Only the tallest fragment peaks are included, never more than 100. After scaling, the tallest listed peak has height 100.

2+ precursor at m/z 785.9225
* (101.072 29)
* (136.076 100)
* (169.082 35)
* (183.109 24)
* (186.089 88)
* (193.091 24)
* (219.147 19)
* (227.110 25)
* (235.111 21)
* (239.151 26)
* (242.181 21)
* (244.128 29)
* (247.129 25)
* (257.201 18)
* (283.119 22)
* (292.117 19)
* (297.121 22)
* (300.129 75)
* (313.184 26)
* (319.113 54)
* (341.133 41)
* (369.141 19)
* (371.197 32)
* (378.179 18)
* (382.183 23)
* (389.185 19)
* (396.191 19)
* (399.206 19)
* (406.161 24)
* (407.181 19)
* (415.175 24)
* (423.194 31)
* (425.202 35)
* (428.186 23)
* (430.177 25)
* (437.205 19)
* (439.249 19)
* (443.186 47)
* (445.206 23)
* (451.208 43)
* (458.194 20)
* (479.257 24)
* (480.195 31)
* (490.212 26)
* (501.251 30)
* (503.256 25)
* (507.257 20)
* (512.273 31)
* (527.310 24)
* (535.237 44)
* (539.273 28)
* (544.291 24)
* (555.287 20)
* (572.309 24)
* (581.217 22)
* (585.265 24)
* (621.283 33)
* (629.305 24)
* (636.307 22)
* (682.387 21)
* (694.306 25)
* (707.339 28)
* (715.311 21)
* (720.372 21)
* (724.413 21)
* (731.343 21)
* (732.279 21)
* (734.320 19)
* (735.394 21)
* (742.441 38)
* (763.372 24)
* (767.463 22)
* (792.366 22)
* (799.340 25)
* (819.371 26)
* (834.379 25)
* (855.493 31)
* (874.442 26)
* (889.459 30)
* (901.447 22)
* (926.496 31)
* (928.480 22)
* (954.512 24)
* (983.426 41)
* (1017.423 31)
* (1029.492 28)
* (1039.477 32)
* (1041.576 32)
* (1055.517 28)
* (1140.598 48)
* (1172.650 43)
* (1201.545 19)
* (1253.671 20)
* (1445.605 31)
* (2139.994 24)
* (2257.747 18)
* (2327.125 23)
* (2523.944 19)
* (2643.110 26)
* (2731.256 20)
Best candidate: GQNVIGLKDSQIADI
Estimated probability: 99%
Molecular formula: C67H115N19O24; Explained intensity: 17%; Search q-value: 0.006; From protein: Syntenin-1 (SDCBP, O00560); Precursor neutral mass: 1569.830 Da
Assigned peaks:
ion	m/z
b2	186.089
b3	300.129
b11	1140.598
y11	1172.650
b5	512.273
y8	889.459
imm Q	101.072
y2	247.129
y6-NH3	629.305
b14^2+	720.372
b7	682.387
b12	1253.671
b4	399.206

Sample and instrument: Organism(s): Homo sapiens. Sample details: run type: fraction series; material: HLA-homozygous B lymphoblastoid cells; medium: RPMI with 15% fetal bovine serum and sodium pyruvate; extract: HLA-DQ-bound peptides (SPVL3 antibody affinity eluate); fraction: RP-HPLC fraction 22. These peptides were analyzed without prior protease digestion. For these measurements the instrument was TripleTOF 5600.